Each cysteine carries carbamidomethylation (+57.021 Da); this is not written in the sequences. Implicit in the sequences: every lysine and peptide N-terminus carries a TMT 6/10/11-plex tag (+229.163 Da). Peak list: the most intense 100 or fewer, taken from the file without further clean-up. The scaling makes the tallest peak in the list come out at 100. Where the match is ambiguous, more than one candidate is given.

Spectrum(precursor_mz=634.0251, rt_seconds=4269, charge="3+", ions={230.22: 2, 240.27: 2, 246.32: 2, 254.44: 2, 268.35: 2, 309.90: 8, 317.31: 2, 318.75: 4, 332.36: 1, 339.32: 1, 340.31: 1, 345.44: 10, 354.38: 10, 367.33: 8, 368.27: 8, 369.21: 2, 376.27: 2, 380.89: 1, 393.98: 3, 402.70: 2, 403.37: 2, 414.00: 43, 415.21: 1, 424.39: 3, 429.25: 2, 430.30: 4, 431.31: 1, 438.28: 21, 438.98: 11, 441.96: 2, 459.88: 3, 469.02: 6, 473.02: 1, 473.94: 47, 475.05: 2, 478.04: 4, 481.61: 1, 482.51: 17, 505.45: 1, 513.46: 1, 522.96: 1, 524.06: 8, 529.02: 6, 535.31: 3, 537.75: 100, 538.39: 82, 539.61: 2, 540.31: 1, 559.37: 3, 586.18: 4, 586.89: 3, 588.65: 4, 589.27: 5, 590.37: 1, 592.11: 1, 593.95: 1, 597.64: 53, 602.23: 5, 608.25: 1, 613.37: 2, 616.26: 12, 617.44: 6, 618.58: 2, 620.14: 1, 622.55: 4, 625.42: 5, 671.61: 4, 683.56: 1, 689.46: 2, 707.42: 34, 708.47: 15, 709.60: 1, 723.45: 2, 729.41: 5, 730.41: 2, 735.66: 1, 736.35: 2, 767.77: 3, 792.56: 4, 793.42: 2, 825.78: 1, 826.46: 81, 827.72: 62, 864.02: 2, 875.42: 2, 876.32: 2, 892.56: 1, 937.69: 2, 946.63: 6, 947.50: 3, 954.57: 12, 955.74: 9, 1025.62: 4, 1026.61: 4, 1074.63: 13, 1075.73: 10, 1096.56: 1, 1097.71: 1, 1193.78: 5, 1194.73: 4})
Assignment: HPATAPAAQPLGELAAR (confidence 99%)
PTMs: only the fixed ones; Calculated monoisotopic mass: 1899.0529 Da; Precursor mass error: +0.3 ppm; Explained intensity: 70%; Cleavages seen: 13 of 16; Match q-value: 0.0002; From protein: Anaphase-promoting complex subunit 1 (PAPYR_4389, A0ABQ8UK94); Protein positions: 843-859; Protein's organism: Paratrimastix pyriformis
Fragment matches:
537.75	b9++
826.46	y8
827.72	b15++
597.64	y12++
473.94	b8++
414.00	y8++
707.42	b5
438.28	b7++
708.47	b5 isotope
1074.63	b9
616.26	y6
954.57	y9
354.38	b5++
1075.73	b9 isotope
345.44	b5-H2O++
955.74	y9 isotope
367.33	b1
946.63	b8
617.44	y6 isotope
729.41	y7
1193.78	y12
318.75	b4++
1025.62	y10
1194.73	y12 isotope
478.04	y9++
792.56	b14++
671.61	b12++
430.30	y4
1026.61	y10 isotope
535.31	b3
947.50	b8 isotope
559.37	y5
730.41	y7 isotope
317.31	y3
875.42	b7
431.31	y4 isotope

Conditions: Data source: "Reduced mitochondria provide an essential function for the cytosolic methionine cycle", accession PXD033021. The sample was prepared from Paratrimastix pyriformis. Sample conditions: material: cells; tmt channels: differential centrifugation subcellular fractions (LOPIT). Protein cleavage by trypsin. Recorded with CID fragmentation (instrument: Orbitrap Fusion). MS2 resolution: low (0.5 m/z tolerance).